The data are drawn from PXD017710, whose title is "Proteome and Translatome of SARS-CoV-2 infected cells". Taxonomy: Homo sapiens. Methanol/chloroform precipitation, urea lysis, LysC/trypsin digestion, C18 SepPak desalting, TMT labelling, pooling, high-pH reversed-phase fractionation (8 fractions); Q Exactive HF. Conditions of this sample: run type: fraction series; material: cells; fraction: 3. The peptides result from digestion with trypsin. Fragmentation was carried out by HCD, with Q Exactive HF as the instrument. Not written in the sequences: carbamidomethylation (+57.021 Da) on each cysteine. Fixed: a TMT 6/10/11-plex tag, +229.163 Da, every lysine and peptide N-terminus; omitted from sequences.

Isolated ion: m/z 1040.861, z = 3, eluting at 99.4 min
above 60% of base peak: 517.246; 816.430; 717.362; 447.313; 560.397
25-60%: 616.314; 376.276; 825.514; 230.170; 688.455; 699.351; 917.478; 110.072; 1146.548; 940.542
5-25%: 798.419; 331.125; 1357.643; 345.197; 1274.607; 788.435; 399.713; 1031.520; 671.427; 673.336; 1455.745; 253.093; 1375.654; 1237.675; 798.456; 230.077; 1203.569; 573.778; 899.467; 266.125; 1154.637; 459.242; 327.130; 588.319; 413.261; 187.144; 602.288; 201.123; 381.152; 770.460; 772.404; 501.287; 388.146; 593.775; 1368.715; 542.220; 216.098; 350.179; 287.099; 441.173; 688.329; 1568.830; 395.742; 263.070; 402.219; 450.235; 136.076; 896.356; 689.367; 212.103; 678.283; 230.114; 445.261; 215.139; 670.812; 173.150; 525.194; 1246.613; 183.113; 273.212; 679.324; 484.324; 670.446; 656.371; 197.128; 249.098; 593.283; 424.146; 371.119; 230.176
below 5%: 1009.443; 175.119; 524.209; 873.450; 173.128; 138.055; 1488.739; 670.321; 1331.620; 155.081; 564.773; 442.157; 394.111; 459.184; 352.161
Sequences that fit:
1. DGDVTVTNDGATILSMM(ox)DVDHQIAK [50%]
2. DGDVTVTNDGATILSM(ox)MDVDHQIAK [45%]
From protein: T-complex protein 1 subunit epsilon (CCT5, P48643); Protein positions: 65-89; Neutral mass: 3119.561 Da
Ions assigned (best match): {"376.276": "y1 +K", "447.313": "y2 +A", "560.397": "y3 +I", "688.455": "y4 +Q", "825.514": "y5 +H", "413.261": "y5²⁺", "940.542": "y6 +D", "1154.637": "y8 +DV", "345.197": "b1 +D", "402.219": "b2 +G", "517.246": "b3 +D", "616.314": "b4 +V", "717.362": "b5 +T", "816.430": "b6 +V", "917.478": "b7 +T", "1031.520": "b8 +N", "1146.548": "b9 +D", "1203.569": "b10 +G", "1274.607": "b11 +A", "1375.654": "b12 +T", "1488.739": "b13 +I", "670.446": "y4-H2O", "671.427": "y4-NH3", "1237.675": "y9-CH4SO", "1368.715": "y10-CH4SO", "1455.745": "y11-CH4SO", "1568.830": "y12-CH4SO", "699.351": "b5-H2O", "798.419": "b6-H2O", "899.467": "b7-H2O", "1357.643": "b12-H2O", "588.319": "a4", "689.367": "a5", "788.435": "a6", "1246.613": "a11", "173.128": "internal VT-CO", "183.113": "internal VT-H2O", "187.144": "internal TI-CO", "197.128": "internal TI-H2O", "201.123": "internal VT", "212.103": "internal GAT-H2O", "215.139": "internal TI", "216.098": "internal TN", "230.077": "internal ND", "230.114": "internal GAT", "253.093": "internal DH", "263.070": "internal M(ox)D", "266.125": "internal HQ", "287.099": "internal NDG", "331.125": "internal TND", "352.161": "internal VDH", "381.152": "internal DHQ", "388.146": "internal TNDG", "394.111": "internal MM(ox)D", "110.072": "imm(H)", "230.170": "tag ion"}